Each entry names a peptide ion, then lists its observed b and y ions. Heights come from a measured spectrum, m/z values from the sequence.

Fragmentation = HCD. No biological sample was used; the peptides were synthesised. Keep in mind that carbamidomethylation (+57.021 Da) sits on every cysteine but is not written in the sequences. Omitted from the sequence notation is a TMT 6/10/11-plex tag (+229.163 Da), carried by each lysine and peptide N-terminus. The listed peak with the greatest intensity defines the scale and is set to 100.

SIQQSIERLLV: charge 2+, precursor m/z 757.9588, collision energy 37
231.170 22 y2
317.202 78 b1
344.254 12 y3
430.286 50 b2
500.355 41 y4
558.345 55 b3
586.335 100 b8^2
629.398 21 y5
642.877 39 b9^2
686.403 31 b4
699.419 75 b10^2
773.435 45 b5
829.514 28 y7
886.520 25 b6
957.573 19 y8
1015.562 17 b7
1085.631 39 y9
1198.715 38 y10

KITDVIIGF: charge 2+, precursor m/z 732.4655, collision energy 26
166.086 2 y1
223.108 2 y2
336.192 3 y3
458.797 19 b4^2
508.331 26 b5^2
564.873 89 b6^2
621.415 100 b7^2
649.926 38 b8^2
916.587 4 b4
1015.655 7 b5
1128.739 15 b6
1241.823 2 b7

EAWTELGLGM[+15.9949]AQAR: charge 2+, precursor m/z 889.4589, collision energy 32
175.119 50 y1
246.156 11 y2
359.213 100 b1
374.215 11 y3
430.250 89 b2
445.252 17 y4
616.329 50 b3
649.309 6 y6
717.377 33 b4
819.414 17 y8
846.419 61 b5
932.498 17 y9
959.504 33 b6
1016.525 33 b7
1061.541 6 y10
1129.609 22 b8
1162.589 11 y11
1186.631 11 b9
1348.668 6 y12
1419.705 17 y13

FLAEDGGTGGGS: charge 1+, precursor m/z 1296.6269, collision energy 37
277.114 1 y4
377.239 100 b1
490.323 78 b2
561.360 49 b3
690.402 29 b4
805.429 58 b5
862.451 14 b6
919.472 14 b7
1020.520 4 b8
1077.541 4 b9
1134.563 3 b10
1191.584 2 b11

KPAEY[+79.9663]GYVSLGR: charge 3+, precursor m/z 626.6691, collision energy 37
175.119 34 y1
232.140 15 y2
294.218 100 b1^2
342.744 6 b2^2
345.224 10 y3
378.263 21 b3^2
432.257 24 y4
442.784 32 b4^2
531.325 11 y5
564.299 8 b5^2
587.428 31 b1
592.810 24 b6^2
646.290 10 y11^2
674.341 33 b7^2
694.388 4 y6
723.875 13 b8^2
751.410 11 y7
767.391 5 b9^2
852.444 10 b11^2
994.439 7 y8
1123.482 4 y9
1194.519 5 y10
1291.572 29 y11

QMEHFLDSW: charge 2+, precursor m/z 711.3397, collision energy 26
205.097 10 y1
292.129 12 y2
358.229 4 b1
378.189 47 b4^2
407.156 4 y3
451.723 55 b5^2
489.269 4 b2
508.265 32 b6^2
520.240 6 y4
565.779 100 b7^2
609.295 49 b8^2
618.312 28 b3
667.309 6 y5
755.371 46 b4
804.367 4 y6
902.439 21 b5
1015.523 8 b6
1130.550 8 b7
1217.582 2 b8

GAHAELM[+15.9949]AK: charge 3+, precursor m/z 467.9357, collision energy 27
248.147 26 b3^2
283.666 22 b4^2
297.678 13 y3^2
348.187 100 b5^2
354.220 15 y4^2
358.229 3 b2
376.276 58 y1
404.729 60 b6^2
447.313 73 y2
454.260 4 y6^2
478.247 40 b7^2
495.288 22 b3
513.766 11 b8^2
566.325 10 b4
594.348 30 y3
695.367 19 b5
707.432 14 y4
808.451 6 b6
836.475 4 y5

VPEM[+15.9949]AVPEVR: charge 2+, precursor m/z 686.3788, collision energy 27
175.119 11 y1
274.187 52 y2
329.239 100 b1
500.283 9 y4
522.263 14 y9^2
555.334 6 b3
599.351 2 y5
670.388 3 y6
702.369 1 b4
773.406 3 b5
817.424 5 y7
872.475 14 b6
1043.519 65 y9
1098.570 21 b8
1197.639 3 b9